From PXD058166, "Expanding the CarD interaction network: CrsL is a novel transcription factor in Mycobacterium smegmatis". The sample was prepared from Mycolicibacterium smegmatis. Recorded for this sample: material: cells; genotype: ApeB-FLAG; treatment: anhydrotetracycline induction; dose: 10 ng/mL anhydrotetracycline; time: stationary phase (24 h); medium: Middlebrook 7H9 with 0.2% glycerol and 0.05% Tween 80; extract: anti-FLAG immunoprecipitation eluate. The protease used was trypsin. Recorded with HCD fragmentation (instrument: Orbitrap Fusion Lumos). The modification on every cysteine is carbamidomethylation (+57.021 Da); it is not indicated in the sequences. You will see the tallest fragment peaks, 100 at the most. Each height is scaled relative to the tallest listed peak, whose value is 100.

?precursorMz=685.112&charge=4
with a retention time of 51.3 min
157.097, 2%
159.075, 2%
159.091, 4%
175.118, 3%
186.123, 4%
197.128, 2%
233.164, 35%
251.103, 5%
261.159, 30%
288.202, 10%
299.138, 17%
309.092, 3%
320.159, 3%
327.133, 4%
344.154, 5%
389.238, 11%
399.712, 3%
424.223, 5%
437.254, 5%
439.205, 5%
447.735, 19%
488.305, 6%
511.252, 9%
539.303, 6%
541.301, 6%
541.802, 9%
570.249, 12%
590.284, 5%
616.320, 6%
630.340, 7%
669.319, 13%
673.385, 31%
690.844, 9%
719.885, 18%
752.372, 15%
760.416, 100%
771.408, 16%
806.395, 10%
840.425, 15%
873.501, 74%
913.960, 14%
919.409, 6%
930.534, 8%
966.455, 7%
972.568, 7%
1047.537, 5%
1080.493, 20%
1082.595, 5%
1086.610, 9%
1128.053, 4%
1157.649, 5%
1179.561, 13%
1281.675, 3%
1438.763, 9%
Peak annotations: 159.09 imm(W) | 175.12 y1 | 288.20 y2 | 616.32 b6 | 690.84 y11²⁺ | 840.43 y13²⁺ | 913.96 y14²⁺
Top candidate: ARLSGMPVVFWLDTERPHEVELR
How sure: fairly high, 90%
Other possibilities: nothing close
Formula: C123H193N35O34S | Explained intensity: 9% | Bond coverage: 6 of 22 | Protein: Isocitrate dehydrogenase [NADP] (MSMEG_1654, A0QSZ3) | Protein's organism: Mycolicibacterium smegmatis | Precursor neutral mass: 2736.419 Da
Likely also present: IFYSPETGANVISGQVLEK, 3+, precursor 684.69. Ions: 261.16 b2 | 389.24 y3 | 424.22 b3 | 488.31 y4 | 511.25 b4 | 673.39 y6 | 760.42 y7 | 873.50 y8 | 966.46 b9 | 972.57 y9 | 1080.49 b10 | 1086.61 y10 | 1157.65 y11 | 1179.56 b11